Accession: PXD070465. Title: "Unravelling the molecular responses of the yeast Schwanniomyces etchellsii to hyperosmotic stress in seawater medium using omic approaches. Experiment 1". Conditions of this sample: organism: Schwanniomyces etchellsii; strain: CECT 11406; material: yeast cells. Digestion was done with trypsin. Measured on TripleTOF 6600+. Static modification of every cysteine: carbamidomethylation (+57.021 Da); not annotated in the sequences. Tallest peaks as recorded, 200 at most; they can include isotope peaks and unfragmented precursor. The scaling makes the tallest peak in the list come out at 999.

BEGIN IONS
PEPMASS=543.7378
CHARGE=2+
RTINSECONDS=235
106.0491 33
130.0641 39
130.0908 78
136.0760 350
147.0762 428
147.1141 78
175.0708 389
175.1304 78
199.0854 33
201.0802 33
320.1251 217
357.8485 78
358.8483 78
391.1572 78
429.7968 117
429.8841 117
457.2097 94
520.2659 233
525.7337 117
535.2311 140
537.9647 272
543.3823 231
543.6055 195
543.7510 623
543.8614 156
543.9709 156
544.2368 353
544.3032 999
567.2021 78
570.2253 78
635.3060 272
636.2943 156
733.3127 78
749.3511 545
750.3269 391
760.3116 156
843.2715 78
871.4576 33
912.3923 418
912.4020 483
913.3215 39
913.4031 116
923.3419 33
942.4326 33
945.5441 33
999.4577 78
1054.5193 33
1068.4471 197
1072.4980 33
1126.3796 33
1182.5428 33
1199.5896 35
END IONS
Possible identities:
#1 SSYNDNGTTK: 99%
Mass error: -1.4 ppm; Share of listed intensity explained: 37%; Bond coverage: 6 of 9
Peak annotations: 136.08 -> immonium Y; 147.08 -> a2; 147.11 -> y1; 175.07 -> b2; 320.13 -> b3-H2O; 520.27 -> y5; 535.23 -> prec-NH3++; 567.20 -> b5; 635.31 -> y6; 749.35 -> y7; 912.40 -> y8; 913.40 -> y8 iso1; 923.34 -> b9-NH3; 999.46 -> y9